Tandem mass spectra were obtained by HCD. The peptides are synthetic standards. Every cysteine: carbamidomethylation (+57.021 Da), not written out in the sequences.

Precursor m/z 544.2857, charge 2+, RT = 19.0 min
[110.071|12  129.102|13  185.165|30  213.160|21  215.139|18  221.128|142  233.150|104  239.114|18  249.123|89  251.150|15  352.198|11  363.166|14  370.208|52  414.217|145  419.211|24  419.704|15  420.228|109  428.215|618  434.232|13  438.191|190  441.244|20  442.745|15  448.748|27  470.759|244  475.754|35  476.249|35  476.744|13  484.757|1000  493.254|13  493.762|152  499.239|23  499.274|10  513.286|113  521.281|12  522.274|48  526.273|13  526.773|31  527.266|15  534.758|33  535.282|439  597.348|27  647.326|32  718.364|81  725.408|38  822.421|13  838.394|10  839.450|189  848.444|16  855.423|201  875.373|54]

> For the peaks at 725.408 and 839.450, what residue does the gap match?
The difference is 114.042, which corresponds to asparagine (N), residue mass 114.043.

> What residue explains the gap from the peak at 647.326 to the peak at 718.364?
A gap of 71.038 fits alanine (A), residue mass 71.037.

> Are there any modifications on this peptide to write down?
Negative.

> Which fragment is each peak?
233.150: y2 +LT, 370.208: y3 +H, 441.244: y4 +A, 221.128: y4^2, 597.348: y5 +R, 725.408: y6 +Q, 839.450: y7 +N, 420.228: y7^2, 493.762: y8^2 +F, 249.123: b2 +TF, 363.166: b3 +N, 647.326: b5 +QR, 718.364: b6 +A, 855.423: b7 +H, 428.215: b7^2, 484.757: b8^2 +L, 215.139: y2-H2O, 352.198: y3-H2O, 822.421: y7-NH3, 838.394: b7-NH3, 419.211: b7-H2O^2, 419.704: b7-NH3^2, 475.754: b8-H2O^2, 476.249: b8-NH3^2, 535.282: parent-H2O^2, 251.150: int. HL, 110.071: immonium H

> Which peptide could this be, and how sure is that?
TFNQRAHLT
Match probability: 0.99
Runners-up: none close

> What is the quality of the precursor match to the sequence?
-0.2 ppm, based on a calculated m/z of 544.2858.

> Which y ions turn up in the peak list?
y2, y3, y4, y5, y6, y7 and y8.

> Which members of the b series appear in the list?
b2, b3, b5, b6, b7 and b8.